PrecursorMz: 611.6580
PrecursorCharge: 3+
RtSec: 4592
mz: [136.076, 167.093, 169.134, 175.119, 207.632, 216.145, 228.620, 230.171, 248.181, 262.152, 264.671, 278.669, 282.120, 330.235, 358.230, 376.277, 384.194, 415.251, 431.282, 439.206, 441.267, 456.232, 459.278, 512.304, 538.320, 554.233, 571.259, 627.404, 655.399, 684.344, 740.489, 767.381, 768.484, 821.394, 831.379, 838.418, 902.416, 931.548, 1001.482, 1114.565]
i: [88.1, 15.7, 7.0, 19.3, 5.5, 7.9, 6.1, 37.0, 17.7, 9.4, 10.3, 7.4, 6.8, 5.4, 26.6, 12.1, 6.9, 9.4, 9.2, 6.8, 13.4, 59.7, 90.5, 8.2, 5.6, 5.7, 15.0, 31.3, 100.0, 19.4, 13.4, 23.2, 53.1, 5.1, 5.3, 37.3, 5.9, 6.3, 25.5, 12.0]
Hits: {"(+229.16)-QTPVLYAM(+15.99)LDH(+57.02)SR": "90%"}
Modifications: a TMT 6/10/11-plex tag on the N-terminus, oxidation on M8 and carbamidomethylation on H11 | Elemental formula: C77[13C]4H130N21[15N]O24S | Precursor error: +3.7 ppm | Matched intensity: 87% | Bonds covered: 11 of 12 | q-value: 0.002 | Organism: Mus musculus
Matched peaks: 655.399 b4, 459.278 b2, 136.076 imm(Y), 456.232 y3, 768.484 b5, 838.418 y7-CH4SO, 230.171 tag ion, 627.404 a4, 358.230 b1, 1001.482 y8-CH4SO, 767.381 y6-CH4SO, 684.344 y5, 175.119 y1, 571.259 y4, 441.267 b2-H2O, 740.489 a5, 1114.565 y9-CH4SO, 262.152 y2, 431.282 a2, 282.120 internal H(+57.02)S, 439.206 y3-NH3, 931.548 b6, 228.620 y3++, 902.416 y7, 554.233 y4-NH3, 538.320 b3-H2O, 330.235 a1, 831.379 y6

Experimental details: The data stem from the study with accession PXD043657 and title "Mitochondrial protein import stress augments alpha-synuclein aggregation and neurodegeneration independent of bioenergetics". Derived from Mus musculus. Conditions of this sample: material: spinal cord, Triton X-100 insoluble fraction; extract: 0.5% Triton X-100 insoluble fraction. Proteolysis was carried out with trypsin. For these measurements the instrument was Orbitrap Fusion Lumos.